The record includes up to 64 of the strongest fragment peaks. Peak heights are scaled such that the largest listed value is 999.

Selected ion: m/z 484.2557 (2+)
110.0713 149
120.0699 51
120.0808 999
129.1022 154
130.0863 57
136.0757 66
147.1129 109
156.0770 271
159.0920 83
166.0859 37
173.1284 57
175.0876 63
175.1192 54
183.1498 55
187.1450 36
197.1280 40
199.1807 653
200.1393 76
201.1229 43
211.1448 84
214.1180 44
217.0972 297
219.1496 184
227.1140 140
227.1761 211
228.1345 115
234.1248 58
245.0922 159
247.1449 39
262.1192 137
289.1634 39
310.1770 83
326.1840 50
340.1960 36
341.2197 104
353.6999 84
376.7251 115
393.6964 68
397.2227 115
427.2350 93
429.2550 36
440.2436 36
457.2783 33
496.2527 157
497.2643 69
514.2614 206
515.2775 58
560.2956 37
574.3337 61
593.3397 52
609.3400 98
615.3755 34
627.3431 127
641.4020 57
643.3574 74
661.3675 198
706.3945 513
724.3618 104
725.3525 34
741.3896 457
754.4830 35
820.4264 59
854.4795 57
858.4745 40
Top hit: FNPLWYK (confident, 99%)
Modifications: none
Calculated mass: 966.4963 Da
Error: +0.5 ppm
Matched intensity: 37%
Cleavages seen: 6 of 6
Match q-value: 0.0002
Protein's organism: Mus musculus
Measured neutral mass: 966.497 Da
Order not fixed by the main ion series: none
Ions assigned: immonium F 120.0808 | y1-H2O 129.1022 | y1-NH3 130.0863 | immonium Y 136.0757 | y1 147.1129 | immonium W 159.0920 | a2 234.1248 | b2-NH3 245.0922 | b2 262.1192 | y2 310.1770 | y5^2 353.6999 | int PLW 397.2227 | y3 496.2527 | y4 609.3400 | y5 706.3945 | y6 820.4264

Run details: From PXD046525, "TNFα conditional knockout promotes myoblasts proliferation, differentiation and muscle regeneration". Sample organism: Mus musculus. Sample details: material: primary myoblasts; genotype: floxed control (Tnf flox); time: 2 days differentiation; extract: cytoplasmic protein fraction. Enzyme: trypsin. Fragment spectra were generated by HCD and measured on Orbitrap Exploris 480.